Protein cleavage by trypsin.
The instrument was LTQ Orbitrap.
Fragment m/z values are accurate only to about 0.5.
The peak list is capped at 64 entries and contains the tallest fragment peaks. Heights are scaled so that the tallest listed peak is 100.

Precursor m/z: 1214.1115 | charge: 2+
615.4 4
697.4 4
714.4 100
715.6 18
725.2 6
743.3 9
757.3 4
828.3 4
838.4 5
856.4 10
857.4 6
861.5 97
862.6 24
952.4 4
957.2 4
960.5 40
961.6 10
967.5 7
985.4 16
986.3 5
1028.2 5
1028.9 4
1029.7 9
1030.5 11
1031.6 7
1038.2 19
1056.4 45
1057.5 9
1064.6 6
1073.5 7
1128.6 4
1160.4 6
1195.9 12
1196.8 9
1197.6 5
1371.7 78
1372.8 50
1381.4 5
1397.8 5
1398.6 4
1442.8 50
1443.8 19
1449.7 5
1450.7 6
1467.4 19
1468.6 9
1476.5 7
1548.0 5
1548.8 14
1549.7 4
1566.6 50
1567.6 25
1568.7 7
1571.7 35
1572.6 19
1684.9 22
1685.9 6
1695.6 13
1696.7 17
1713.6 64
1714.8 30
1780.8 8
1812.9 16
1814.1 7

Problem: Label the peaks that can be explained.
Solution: {"714.4": "y6", "861.5": "y7", "960.5": "y8", "1073.5": "y9", "1160.4": "y10", "1371.7": "y12", "1442.8": "y13", "1571.7": "y14", "1684.9": "y15", "1812.9": "y17", "1064.6": "y20^2", "615.4": "b6", "743.3": "b8", "856.4": "b9", "985.4": "b10", "1056.4": "b11", "1566.6": "b16", "1713.6": "b17", "697.4": "y6-NH3", "725.2": "b8-H2O", "838.4": "b9-H2O", "967.5": "b10-H2O", "1449.7": "b15-H2O", "1450.7": "b15-NH3", "1548.8": "b16-H2O", "828.3": "a9", "715.6": "y6 13C", "857.4": "b9 13C", "862.6": "y7 13C", "961.6": "y8 13C", "986.3": "b10 13C", "1057.5": "b11 13C", "1372.8": "y12 13C", "1443.8": "y13 13C", "1567.6": "b16 13C", "1572.6": "y14 13C", "1714.8": "b17 13C", "1814.1": "y17 13C"}

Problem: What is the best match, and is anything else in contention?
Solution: GIEVTDGAIEAPNSIVFPQAENR
Conf.: 0.99
Close rivals: none

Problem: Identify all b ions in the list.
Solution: b6, b8, b9, b10, b11, b16 and b17.

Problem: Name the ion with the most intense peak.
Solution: That peak, m/z 714.4, is y6: the last 6 residues (PQAENR), charge 1+.

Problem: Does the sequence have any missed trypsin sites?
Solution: Zero.

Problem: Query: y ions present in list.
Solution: y6, y7, y8, y9, y10, y12, y13, y14, y15, y17 and y20.